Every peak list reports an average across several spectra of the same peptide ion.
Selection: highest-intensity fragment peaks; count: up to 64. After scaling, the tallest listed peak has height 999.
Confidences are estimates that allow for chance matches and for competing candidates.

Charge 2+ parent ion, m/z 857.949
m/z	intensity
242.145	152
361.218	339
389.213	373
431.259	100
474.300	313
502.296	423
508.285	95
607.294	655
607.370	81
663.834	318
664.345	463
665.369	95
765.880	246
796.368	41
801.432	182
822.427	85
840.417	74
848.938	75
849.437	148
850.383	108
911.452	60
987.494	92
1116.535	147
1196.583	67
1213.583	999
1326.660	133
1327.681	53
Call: ALGFLPEEGHGVYVAR
Assignment confidence: near certain
PTMs: none
Theoretical neutral mass: 1713.8839 Da
Matched intensity: 92%
Cleavages seen: 9 of 15
Order taken from the database: E8-G9, H10-V12, Y13-R16
Fragment ions:
242.145,b3
361.218,a4
389.213,b4
431.259,internal LGFL
474.300,a5
502.296,b5
508.285,y4
607.294,y11²⁺
663.834,y12²⁺
664.345,y12²⁺ isotope
765.880,y14²⁺
801.432,y7
822.427,y15²⁺
848.938,parent-H2O²⁺
849.437,parent-NH3²⁺
987.494,y9
1116.535,y10
1196.583,y11-NH3
1213.583,y11
1326.660,y12
1327.681,y12 isotope

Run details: Biological source: Zea mays. Precursors were fragmented using CID.